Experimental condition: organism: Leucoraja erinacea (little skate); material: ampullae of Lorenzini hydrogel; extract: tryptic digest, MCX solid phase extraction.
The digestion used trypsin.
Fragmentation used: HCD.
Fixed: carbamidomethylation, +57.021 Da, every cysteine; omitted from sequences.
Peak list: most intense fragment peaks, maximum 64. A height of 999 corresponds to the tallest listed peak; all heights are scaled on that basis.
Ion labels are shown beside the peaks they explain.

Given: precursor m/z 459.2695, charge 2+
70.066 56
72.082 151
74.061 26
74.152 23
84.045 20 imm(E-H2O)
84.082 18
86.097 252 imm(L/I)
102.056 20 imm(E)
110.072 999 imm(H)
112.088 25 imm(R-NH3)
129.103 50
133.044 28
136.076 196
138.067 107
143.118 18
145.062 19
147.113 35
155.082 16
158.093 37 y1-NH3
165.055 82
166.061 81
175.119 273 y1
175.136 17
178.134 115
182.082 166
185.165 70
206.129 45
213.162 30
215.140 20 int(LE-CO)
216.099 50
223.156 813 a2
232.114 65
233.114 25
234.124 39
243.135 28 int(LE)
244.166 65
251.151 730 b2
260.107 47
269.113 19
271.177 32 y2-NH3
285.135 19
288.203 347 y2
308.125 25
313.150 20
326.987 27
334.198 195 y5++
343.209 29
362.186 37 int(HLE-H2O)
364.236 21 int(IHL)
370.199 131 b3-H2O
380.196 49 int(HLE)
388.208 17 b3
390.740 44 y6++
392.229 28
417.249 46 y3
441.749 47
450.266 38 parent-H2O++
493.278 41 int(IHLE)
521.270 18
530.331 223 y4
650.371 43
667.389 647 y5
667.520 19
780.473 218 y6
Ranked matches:
1) HIHLELR - very high, 99%
Elemental formula: C41H68N14O10
Theoretical neutral mass: 916.5243 Da
Precursor error: +0.2 ppm
Bonds covered: 6 of 6
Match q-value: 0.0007